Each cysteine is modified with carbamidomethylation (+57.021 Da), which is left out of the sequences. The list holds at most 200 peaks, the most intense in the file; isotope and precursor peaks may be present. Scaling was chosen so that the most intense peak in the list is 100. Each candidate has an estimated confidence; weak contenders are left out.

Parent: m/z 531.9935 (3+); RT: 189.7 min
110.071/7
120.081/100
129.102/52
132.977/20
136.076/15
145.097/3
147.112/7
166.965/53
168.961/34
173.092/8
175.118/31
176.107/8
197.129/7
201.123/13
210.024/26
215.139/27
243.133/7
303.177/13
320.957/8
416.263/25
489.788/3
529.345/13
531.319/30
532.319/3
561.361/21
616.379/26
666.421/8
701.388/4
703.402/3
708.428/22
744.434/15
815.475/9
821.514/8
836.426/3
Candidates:
- VKDLPLLAQSLLQR (99%)
Formula: C72H128N20O20
Explained intensity: 22%
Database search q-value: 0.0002
Source protein: Sigma-54 dependent transcriptional regulator (PP_0051, Q88RS8)
Location: 310-323
Observed mass: 1592.959 Da
Stretches of unproven order: V1-L6
Ions assigned:
175.118  y1
303.177  y2
416.263  y3
529.345  y4
616.379  y5
666.421  b6
744.434  y6
815.475  y7

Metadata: The sample was obtained from Pseudomonas putida KT2440. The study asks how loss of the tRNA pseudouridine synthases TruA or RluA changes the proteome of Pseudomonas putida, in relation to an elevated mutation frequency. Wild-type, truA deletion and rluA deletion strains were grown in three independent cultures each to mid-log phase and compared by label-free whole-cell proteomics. Sample conditions: strain: PaW85 (KT2440 isogenic); material: whole cells; genotype: rluA deletion; medium: M9 glucose + casamino acids; time: mid-log phase. Digest: trypsin. For these measurements the instrument was LTQ Orbitrap XL.